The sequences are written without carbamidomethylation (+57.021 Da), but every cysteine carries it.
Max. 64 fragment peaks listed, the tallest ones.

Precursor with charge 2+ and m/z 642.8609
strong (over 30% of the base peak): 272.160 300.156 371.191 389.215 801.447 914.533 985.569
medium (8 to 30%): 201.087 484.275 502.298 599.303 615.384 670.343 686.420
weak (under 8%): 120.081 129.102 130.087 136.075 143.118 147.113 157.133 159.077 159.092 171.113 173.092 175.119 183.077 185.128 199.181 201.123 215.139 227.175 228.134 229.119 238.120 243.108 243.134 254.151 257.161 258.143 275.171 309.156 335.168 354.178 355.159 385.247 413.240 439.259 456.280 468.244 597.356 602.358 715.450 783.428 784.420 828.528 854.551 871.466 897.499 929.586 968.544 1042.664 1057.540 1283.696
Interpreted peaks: y1 +K 147.113; y2 +Q 275.171; y3 +N 389.215; y4 +L 502.298; y5 +I 615.384; y6 +A 686.420; y7 +D 801.447; y8 +L 914.533; y9 +A 985.569; b2 +(+27.99)-TA 201.087; b3 +V 300.156; b4 +A 371.191; b5 +L 484.275; b6 +D 599.303; b7 +A 670.343; b8 +I 783.428; y1-H2O 129.102; y1-NH3 130.087; y2-H2O 257.161; y2-NH3 258.143; y7-NH3 784.420; y8-NH3 897.499; y9-NH3 968.544; b2-H2O 183.077; a2 173.092; a3 272.160; a5 456.280; internal-AV-CO 143.118; internal-AL-CO 157.133; internal-AV 171.113; internal-AL 185.128; internal-IL-CO 199.181; internal-LD-CO 201.123; internal-IL 227.175; internal-LN 228.134; internal-LD 229.119; internal-NQ 243.108; internal-LDAI 413.240
Candidates, best first:
- (+27.99)-TAVALDAILNQK (0.90)
Formula: C56H97N15O19 | Precursor error: -1.0 ppm | Cleavages seen: 10 of 11 | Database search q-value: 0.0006 | Source protein: ATP synthase subunit alpha (SMACR_05959, A0A8S8ZW40) | Protein positions: 217-228 | Observed mass: 1283.707 Da | Stretches of unproven order: T1-A2

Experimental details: The biological material was derived from Sordaria macrospora. The sample: material: mycelium; medium: biomalt maize medium (BMM), liquid; time: 3 days growth; extract: anti-TagRFP-T pulldown, in-gel tryptic digest. Proteins were digested with trypsin. Instrument of acquisition: Q Exactive HF. Fragment peaks have been charge-reduced to 1+ wherever their charge could be determined.